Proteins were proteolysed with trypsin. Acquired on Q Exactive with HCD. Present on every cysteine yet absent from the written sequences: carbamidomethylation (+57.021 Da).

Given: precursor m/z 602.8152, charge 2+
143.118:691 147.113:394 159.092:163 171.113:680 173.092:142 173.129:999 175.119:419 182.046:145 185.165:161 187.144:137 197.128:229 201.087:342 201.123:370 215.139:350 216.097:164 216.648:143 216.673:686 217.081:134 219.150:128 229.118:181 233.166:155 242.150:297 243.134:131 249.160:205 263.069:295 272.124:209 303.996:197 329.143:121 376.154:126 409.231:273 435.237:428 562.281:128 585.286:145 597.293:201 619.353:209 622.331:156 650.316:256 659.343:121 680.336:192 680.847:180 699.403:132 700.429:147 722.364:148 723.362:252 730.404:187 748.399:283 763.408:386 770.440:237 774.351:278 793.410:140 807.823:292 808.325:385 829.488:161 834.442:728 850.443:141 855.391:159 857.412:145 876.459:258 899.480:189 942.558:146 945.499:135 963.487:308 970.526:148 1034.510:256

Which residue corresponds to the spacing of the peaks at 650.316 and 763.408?
The residue matching the gap of 113.092 is leucine or isoleucine (L/I), residue mass 113.084.

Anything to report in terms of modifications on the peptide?
Yes, namely oxidation on M8.

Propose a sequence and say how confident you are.
  GLAEALQM[Oxidation]EVK (almost certain, 99%)

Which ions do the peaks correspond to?
143.12	a2
147.11	y1
171.11	b2
242.15	b3
272.12	internal AEA
376.15	internal M[Oxidation]EV
650.32	y5
699.40	y6-CH4SO
763.41	y6
770.44	y7-CH4SO
834.44	y7
899.48	y8-CH4SO
963.49	y8
970.53	y9-CH4SO
1034.51	y9

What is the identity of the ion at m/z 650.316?
m/z 650.316 is assigned as y5, that is, the last 5 residues (QMEVK), charge 1+.

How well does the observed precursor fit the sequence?
m/z (calc) = 602.8157; error = -0.9 ppm.

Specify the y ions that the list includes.
y1, y5, y6, y7, y8 and y9.

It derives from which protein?
3-ketodihydrosphingosine reductase (KDSR, Q2KIJ5), residues 195 to 205.